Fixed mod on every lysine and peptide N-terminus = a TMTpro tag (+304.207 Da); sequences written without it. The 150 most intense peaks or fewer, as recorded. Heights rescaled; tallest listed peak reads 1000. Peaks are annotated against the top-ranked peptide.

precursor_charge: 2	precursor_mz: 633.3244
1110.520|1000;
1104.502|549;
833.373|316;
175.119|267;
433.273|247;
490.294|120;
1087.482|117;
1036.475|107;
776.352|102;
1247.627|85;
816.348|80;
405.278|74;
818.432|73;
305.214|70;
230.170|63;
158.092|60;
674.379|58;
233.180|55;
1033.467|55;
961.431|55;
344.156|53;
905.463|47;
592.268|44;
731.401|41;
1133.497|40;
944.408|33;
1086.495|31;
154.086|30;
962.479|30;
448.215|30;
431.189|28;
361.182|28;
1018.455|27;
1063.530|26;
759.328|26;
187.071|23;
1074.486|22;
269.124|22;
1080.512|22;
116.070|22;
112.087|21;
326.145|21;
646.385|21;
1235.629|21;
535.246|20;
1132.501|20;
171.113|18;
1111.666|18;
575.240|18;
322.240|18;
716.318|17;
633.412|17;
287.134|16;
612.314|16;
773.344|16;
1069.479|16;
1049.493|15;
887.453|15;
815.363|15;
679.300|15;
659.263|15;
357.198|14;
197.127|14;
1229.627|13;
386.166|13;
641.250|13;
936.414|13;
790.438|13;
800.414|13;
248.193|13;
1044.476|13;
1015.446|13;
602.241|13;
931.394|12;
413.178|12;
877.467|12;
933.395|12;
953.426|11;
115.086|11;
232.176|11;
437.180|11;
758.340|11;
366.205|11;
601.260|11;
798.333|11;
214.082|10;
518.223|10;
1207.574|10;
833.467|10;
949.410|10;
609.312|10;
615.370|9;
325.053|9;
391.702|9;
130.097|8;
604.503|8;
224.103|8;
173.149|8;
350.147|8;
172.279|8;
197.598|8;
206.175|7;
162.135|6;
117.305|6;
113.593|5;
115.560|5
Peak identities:
* 175.119 = y(1)+ +R
* 361.182 = y(3)+ +GE
* 448.215 = y(4)+ +S
* 535.246 = y(5)+ +S
* 592.268 = y(6)+ +G
* 679.300 = y(7)+ +S
* 776.352 = y(8)+ +P
* 833.373 = y(9)+ +G
* 433.273 = b(1)+ +Q
* 490.294 = b(2)+ +G
* 674.379 = b(4)+ +PS
* 731.401 = b(5)+ +G
* 818.432 = b(6)+ +S
* 905.463 = b(7)+ +S
* 962.479 = b(8)+ +G
* 158.092 = y(1)-NH3+
* 287.134 = y(2)-NH3+
* 344.156 = y(3)-NH3+
* 431.189 = y(4)-NH3+
* 518.223 = y(5)-NH3+
* 575.240 = y(6)-NH3+
* 758.340 = y(8)-H2O+
* 759.328 = y(8)-NH3+
* 815.363 = y(9)-H2O+
* 816.348 = y(9)-NH3+
* 800.414 = b(6)-H2O+
* 887.453 = b(7)-H2O+
* 405.278 = a(1)+
* 646.385 = a(4)+
* 790.438 = a(6)+
* 877.467 = a(7)+
* 112.087 = imm(R-NH3)
* 305.214 = cleaved tag
Rank 1: QGPSGSSGER (prob. 0.99)
Mods: only the fixed ones | Monoisotopic mass: 1264.6332 Da | Mass error: +0.8 ppm | Intensity explained: 40% | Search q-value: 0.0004 | From protein: Collagen alpha-1(I) chain (Col1a1, P11087) | Position in protein: 974-983 | Species: Mus musculus | Residues whose order the peaks leave open: none

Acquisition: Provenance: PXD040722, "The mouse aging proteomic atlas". Source species: Mus musculus. Sample conditions: strain: C57BL/6J; genotype: wild type; mixed in run: ages 6, 15, 24 and 30 months. Proteins were digested with trypsin. What were the spectra measured on? Orbitrap Fusion Lumos.